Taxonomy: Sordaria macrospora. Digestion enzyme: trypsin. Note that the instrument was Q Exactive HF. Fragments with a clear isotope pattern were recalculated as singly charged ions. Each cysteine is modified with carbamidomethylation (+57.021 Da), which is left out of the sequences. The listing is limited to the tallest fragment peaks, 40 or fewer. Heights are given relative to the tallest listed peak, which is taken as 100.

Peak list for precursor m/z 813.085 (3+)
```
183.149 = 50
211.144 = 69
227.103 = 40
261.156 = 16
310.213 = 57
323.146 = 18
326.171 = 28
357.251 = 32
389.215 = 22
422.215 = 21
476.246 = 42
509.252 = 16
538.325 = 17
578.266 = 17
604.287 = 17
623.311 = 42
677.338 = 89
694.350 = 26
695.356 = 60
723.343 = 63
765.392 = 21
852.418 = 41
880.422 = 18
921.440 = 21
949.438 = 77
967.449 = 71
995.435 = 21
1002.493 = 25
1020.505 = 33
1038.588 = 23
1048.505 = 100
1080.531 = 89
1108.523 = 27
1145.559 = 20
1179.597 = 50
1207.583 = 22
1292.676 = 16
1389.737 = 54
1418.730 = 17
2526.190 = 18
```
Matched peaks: none made
ID: none found
Measured neutral mass: 2436.233 Da